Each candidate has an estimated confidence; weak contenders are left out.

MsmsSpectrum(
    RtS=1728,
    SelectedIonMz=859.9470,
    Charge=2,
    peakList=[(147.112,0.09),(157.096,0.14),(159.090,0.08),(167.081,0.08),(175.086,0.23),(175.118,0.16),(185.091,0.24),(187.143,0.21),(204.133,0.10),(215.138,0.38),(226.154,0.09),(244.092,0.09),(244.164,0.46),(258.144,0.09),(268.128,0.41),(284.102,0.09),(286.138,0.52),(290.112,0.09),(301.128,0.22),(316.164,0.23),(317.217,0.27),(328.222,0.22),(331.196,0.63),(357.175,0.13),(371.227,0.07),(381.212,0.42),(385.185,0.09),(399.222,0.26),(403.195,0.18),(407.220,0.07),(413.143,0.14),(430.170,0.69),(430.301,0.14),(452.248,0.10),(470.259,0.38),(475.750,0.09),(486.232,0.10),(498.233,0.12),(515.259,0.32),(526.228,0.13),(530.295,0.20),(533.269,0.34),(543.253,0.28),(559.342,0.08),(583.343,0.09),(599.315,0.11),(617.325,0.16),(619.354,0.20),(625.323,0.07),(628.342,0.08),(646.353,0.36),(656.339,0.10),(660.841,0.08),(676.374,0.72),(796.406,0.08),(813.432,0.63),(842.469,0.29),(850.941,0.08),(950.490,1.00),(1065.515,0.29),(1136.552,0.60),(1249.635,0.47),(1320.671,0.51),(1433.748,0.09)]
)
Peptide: [Acetyl]-AATIALADHHGPAYLR (prob. 0.85)
Modifications: acetylation on the N-terminus | Chemical formula: C77H119N23O22 | Monoisotopic mass: 1717.8900 Da | Precursor mass error: -6.1 ppm | Bonds covered: 11 of 15 | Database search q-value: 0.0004 | Residues the ladder does not order: A1-A2, P12-L15
Peak labels:
157.096: a2
167.081: b2-H2O
175.118: y1
185.091: b2
187.143: TI-CO internal
215.138: TI internal
258.144: a3
268.128: b3-H2O
286.138: b3
371.227: a4
381.212: b4-H2O
399.222: b4
452.248: b5-H2O
470.259: b5
475.750: y8²⁺
583.343: b6
619.354: y5
625.323: y11²⁺
660.841: y12²⁺
676.374: y6
796.406: y7-NH3
813.432: y7
850.941: precursor-H2O²⁺
950.490: y8
1065.515: y9
1136.552: y10
1249.635: y11
1320.671: y12
1433.748: y13

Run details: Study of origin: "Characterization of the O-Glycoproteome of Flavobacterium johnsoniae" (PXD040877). The sample is from Flavobacterium johnsoniae UW101. Experimental condition: strain: UW101; material: soluble fraction; extract: SDS-PAGE gel bands, trypsin digest. The peptides result from digestion with trypsin. The instrument used was Orbitrap Fusion Lumos.